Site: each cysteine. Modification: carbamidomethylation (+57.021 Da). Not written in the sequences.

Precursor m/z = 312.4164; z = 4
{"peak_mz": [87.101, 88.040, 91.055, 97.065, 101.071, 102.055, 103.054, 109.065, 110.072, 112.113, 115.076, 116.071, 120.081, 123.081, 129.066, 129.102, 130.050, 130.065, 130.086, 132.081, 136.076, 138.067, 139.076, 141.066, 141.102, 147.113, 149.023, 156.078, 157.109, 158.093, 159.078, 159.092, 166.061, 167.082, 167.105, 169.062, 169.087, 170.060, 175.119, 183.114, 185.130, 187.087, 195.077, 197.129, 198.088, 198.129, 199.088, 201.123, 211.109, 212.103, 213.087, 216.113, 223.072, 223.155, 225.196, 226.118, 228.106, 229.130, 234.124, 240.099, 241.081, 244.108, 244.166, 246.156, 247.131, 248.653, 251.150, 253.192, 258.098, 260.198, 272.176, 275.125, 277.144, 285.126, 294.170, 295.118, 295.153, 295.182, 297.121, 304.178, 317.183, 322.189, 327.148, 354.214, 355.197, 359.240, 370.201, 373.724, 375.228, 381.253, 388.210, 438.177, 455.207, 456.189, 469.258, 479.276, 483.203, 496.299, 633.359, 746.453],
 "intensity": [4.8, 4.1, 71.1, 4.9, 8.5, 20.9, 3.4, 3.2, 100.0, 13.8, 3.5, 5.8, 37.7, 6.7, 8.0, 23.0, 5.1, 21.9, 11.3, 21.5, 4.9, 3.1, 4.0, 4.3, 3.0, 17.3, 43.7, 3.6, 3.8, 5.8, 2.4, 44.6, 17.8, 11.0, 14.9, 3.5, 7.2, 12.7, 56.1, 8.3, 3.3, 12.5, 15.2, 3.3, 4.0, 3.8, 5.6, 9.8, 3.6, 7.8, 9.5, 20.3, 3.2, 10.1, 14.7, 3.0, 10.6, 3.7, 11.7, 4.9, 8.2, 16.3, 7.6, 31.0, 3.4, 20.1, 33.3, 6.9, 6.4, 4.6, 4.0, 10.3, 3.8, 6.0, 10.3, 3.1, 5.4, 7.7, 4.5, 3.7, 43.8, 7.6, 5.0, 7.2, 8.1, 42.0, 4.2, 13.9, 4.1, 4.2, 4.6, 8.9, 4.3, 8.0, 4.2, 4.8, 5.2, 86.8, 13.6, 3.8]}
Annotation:
175.119: y1 +R
246.156: y2 +A
359.240: y3 +L
496.299: y4 +H
248.653: y4^2
633.359: y5 +H
317.183: y5^2
373.724: y6^2 +I
157.109: y1-H2O
158.093: y1-NH3
229.130: y2-NH3
479.276: y4-NH3
240.099: b2-H2O
241.081: b2-NH3
297.121: b3-H2O
483.203: b4-H2O
101.071: a1
322.189: int HLA
388.210: int IHH
102.055: immonium E
110.072: immonium H
159.092: immonium W
Possible identities:
1. QEGWIHHLAR: near certain, 99%
Theoretical neutral mass: 1245.6367 Da
Error: -0.2 ppm
Matched intensity: 41%

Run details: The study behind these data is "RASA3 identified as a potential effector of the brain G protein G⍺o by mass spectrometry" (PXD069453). Source organism: Mus musculus. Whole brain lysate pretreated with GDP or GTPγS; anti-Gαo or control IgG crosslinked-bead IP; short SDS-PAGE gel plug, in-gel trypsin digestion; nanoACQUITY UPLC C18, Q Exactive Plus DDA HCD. Proteolytic enzyme: trypsin. What were the spectra measured on? Q Exactive Plus.